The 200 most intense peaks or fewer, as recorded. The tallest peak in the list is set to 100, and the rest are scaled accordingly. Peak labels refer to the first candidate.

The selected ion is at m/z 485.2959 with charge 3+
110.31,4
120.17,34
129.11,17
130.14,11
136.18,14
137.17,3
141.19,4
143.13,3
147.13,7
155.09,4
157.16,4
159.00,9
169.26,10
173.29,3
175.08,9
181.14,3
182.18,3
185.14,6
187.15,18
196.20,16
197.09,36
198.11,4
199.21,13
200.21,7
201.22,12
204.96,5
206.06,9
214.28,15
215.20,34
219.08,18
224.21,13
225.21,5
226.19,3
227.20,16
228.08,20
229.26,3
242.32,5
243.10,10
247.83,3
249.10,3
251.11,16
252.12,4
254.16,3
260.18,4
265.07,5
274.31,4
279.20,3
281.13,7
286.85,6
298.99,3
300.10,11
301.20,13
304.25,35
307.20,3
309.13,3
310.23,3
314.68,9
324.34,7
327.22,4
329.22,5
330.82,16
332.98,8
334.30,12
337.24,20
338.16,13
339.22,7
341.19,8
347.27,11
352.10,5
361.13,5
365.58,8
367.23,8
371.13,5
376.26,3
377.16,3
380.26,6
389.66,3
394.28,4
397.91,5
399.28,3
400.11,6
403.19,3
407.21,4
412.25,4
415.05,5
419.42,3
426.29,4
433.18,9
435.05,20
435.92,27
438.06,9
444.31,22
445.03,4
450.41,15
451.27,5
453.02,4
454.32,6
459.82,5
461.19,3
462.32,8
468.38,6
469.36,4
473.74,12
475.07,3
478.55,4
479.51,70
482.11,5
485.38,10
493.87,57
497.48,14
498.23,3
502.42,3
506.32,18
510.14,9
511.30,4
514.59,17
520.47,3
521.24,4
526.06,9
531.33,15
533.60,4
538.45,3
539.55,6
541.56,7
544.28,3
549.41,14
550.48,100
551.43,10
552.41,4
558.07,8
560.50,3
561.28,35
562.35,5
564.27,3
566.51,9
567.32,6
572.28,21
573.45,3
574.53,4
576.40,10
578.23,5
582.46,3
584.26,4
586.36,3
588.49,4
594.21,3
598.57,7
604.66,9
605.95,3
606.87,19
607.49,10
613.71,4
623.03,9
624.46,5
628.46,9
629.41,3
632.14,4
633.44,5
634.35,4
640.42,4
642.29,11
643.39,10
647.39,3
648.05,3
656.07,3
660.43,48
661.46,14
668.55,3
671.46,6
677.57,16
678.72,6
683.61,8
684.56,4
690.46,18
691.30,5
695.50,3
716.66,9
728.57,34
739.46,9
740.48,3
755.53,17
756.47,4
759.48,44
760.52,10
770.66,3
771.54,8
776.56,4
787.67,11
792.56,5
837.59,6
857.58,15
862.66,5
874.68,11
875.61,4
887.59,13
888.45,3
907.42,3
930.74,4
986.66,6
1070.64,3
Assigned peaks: 175.08 is y1, 214.28 is a2, 224.21 is b2-18, 304.25 is y2, 337.24 is b3-18, 433.18 is y3, 444.31 is y7^2+, 450.41 is b4-18, 451.27 is b4-18 iso1, 468.38 is b4, 479.51 is prec-18^3+, 493.87 is y8^2+, 549.41 is b5-18, 550.48 is y9^2+, 561.28 is y4, 562.35 is y4 iso1, 606.87 is y10^2+, 660.43 is y5, 661.46 is y5 iso1, 695.50 is b6, 759.48 is y6, 760.52 is y6 iso1, 887.59 is y7, 888.45 is y7 iso1, 986.66 is y8
Putative peptide: QIILVQVVKEER - 99%
Calculated monoisotopic mass: 1452.8664 Da; Share of listed intensity explained: 31%; Protein match: Ribonuclease E (rne, A0AAX3WBP7); Position in protein: 366-377; Protein's organism: Methylorubrum extorquens; Observed mass: 1452.866 Da; Order taken from the database: Q1-I2

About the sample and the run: Derived from Methylorubrum extorquens PA1. The study examines how rare-earth elements such as La3+ regulate methanol dehydrogenases and other proteins in the phyllosphere bacterium Methylobacterium extorquens PA1. Proteomes of bacteria recovered from Arabidopsis thaliana leaves (in planta) were compared with those of bacteria grown on plates, and La3+-regulated proteins were identified in defined media. Conditions of this sample: strain: PA1; material: bacterial cells. The peptides result from digestion with trypsin. Setup: Orbitrap Fusion, HCD. MS2 resolution: low (0.5 m/z tolerance).